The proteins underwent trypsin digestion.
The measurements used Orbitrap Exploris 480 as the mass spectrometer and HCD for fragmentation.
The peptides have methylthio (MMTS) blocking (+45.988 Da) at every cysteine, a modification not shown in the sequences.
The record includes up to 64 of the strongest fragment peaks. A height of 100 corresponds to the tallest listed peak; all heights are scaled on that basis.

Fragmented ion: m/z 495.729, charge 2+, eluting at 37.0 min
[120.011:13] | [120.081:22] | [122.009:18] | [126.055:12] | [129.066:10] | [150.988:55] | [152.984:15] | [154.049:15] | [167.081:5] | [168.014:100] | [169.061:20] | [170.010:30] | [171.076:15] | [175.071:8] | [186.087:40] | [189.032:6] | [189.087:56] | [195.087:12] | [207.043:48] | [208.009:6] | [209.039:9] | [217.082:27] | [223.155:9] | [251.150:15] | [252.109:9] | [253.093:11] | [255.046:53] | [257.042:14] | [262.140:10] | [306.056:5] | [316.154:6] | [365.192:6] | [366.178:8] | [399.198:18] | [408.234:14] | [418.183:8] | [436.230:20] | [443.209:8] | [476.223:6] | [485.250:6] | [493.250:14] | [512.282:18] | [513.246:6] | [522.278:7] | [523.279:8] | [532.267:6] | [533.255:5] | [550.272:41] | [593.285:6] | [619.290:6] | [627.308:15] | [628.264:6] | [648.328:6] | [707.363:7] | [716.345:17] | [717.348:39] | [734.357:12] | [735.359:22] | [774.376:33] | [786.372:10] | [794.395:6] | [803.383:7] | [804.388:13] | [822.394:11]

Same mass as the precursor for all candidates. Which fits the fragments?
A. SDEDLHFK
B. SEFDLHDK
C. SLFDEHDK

B, SEFDLHDK. Tally of matched b and y ions: 0 for A, 6 for B and 2 for C.

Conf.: probable, 95%
Fragment assignments: 262.140 (y2) | 399.198 (y3) | 512.282 (y4) | 627.308 (y5) | 774.376 (y6) | 217.082 (b2) | 443.209 (y7-H2O 2+) | 189.087 (a2) | 120.081 (Imm-F)